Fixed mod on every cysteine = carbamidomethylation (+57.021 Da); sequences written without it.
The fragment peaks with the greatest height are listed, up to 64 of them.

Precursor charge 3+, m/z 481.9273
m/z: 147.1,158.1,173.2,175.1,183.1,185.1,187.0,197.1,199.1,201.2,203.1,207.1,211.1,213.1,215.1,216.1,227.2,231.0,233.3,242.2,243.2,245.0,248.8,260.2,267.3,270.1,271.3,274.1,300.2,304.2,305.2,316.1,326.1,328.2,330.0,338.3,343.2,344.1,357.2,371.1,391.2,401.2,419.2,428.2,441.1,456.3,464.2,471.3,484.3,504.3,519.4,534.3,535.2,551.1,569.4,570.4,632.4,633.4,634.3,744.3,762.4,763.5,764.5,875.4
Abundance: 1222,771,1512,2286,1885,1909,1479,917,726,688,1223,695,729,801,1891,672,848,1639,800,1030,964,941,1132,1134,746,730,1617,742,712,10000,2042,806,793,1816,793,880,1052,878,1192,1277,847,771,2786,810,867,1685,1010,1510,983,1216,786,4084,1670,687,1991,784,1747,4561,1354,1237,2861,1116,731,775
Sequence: LKDVLLQ(deam)VDDER, probability 0.98
Mods: deamidation on Q7; Molecular formula: C62H106N16O23; Calculated monoisotopic mass: 1442.7617 Da; Error: -1.1 ppm; Intensity explained: 45%; Protein match: Myosin-9 (MYH9, P35579); Protein positions: 1844-1855; Precursor neutral mass: 1442.760 Da; Order not shown by the fragments: L1-K2
Peak labels: [(175.1, "y(1)"), (304.2, "y(2)"), (419.2, "y(3)"), (534.3, "y(4)"), (633.4, "y(5)"), (762.4, "y(6)"), (875.4, "y(7)"), (242.2, "b(2)"), (357.2, "b(3)"), (456.3, "b(4)"), (569.4, "b(5)"), (158.1, "y(1)-NH3"), (401.2, "y(3)-H2O"), (504.3, "b(9)-H2O^2+"), (535.2, "y(4) M+1"), (570.4, "b(5) M+1"), (634.3, "y(5) M+1"), (763.5, "y(6) M+1")]

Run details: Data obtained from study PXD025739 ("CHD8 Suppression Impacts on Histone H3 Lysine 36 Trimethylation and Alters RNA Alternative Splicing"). This sample is of Homo sapiens origin. Recorded for this sample: strain: iPSC-derived neural progenitor line GM8330-8; material: nuclear fraction; treatment: CHD8 immunoprecipitation (antibody NB100-60418, C-terminal); extract: co-immunoprecipitate, in-gel trypsin digest. Digestion enzyme: trypsin. MS instrument: Orbitrap Fusion | fragmentation: HCD. Expect fragment mass errors of up to 0.5 m/z.